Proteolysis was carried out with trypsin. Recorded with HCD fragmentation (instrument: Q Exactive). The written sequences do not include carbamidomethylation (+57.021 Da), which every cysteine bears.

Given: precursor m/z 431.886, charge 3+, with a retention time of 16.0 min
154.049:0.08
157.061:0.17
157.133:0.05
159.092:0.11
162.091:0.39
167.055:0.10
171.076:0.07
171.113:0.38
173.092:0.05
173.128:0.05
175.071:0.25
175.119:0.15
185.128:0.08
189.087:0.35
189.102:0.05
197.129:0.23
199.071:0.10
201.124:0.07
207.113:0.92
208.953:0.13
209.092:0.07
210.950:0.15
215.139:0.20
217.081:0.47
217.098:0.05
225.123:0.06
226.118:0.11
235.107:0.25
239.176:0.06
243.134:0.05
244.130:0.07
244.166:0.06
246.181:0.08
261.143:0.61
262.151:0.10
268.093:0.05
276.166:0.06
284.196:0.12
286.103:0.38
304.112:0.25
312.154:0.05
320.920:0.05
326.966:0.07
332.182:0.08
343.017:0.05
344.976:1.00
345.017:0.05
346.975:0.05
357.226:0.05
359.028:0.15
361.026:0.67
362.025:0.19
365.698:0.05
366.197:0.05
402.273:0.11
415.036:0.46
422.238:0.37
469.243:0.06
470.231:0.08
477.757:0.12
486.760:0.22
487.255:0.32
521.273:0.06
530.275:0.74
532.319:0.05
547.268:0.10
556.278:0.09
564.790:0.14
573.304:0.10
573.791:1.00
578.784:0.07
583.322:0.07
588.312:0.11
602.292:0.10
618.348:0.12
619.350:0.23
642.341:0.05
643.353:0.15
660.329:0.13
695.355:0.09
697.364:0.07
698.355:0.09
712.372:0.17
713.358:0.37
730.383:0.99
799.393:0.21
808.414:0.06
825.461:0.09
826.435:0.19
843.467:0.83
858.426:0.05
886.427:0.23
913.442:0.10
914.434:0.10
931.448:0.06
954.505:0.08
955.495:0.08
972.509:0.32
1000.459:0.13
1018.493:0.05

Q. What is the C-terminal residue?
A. Lysine (K).

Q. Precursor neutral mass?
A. By the relation M = (m/z − 1.00728) × 3, M is 1292.636 Da.

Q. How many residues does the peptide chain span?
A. 11 residues long.

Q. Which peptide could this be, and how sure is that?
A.
#1 FSSEISRPENK (high)

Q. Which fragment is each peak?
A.
y4: 487.255
y4^2: 244.130
y5 +R: 643.353
y6 +S: 730.383
y6^2: 365.698
y7 +I: 843.467
y7^2: 422.238
y8 +E: 972.509
y8^2: 486.760
y9^2 +S: 530.275
y10^2 +S: 573.791
b2 +FS: 235.107
y4-18: 469.243
y6-18: 712.372
y6-17: 713.358
y7-18: 825.461
y7-17: 826.435
y8-18: 954.505
y8-18^2: 477.757
y9-18^2: 521.273
y10-18^2: 564.790
b2-18: 217.098
a2: 207.113
SS-18 internal: 157.061
IS-28 internal: 173.128
SS internal: 175.071
SE-28 internal: 189.087
SE-18 internal: 199.071
IS internal: 201.124
EI-28 internal: 215.139
SE internal: 217.081
EI-18 internal: 225.123
EI internal: 243.134
SSE-18 internal: 286.103
SSE internal: 304.112
ISR internal: 357.226

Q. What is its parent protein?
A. Thylakoid lumenal 29 kDa protein, chloroplastic (LOC104249444, A0A1U7YJA5, Nicotiana sylvestris), residues 139 to 149 (not unique: other genes encoding it, 1).

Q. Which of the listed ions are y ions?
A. y4, y5, y6, y7, y8, y9 and y10.

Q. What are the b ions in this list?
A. b2.

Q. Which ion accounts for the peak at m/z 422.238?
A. The signal at m/z 422.238 corresponds to y7^2, namely the last 7 residues (ISRPENK), charge 2+.